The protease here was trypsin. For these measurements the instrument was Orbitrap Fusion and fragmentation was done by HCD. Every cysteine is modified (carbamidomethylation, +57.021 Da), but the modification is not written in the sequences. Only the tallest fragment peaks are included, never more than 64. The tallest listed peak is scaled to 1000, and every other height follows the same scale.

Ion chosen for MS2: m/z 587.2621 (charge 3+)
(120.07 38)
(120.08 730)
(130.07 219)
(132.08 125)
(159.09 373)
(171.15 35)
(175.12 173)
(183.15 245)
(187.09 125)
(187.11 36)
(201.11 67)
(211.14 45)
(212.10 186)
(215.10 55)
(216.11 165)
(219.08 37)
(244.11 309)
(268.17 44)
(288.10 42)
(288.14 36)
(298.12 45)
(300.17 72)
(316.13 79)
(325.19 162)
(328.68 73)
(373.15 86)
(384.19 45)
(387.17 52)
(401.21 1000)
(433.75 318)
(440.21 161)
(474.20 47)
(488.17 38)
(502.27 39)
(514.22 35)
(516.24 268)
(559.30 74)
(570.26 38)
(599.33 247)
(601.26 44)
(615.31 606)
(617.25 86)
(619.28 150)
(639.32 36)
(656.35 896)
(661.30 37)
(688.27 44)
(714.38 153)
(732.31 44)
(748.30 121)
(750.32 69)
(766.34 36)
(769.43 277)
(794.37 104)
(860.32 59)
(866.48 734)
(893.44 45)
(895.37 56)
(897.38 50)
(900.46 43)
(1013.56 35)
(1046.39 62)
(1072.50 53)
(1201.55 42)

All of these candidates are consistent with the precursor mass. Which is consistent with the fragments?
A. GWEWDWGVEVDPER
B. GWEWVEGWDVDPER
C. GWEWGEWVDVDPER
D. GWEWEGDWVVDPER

Choice D, GWEWEGDWVVDPER. b and y ions matched in the spectrum: 8 for A, 8 for B, 8 for C and 14 for D.

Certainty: very strong, 99%
Marked peaks:
401.21 y3
615.31 y5
159.09 W immonium
244.11 b2
516.24 y4
175.12 y1
216.11 a2
714.38 y6
373.15 b3
750.32 y12-17^2
201.11 y3^2
1046.39 b8
860.32 b7
1072.50 y9
384.19 y3-17
688.27 b5
900.46 y7
1201.55 y10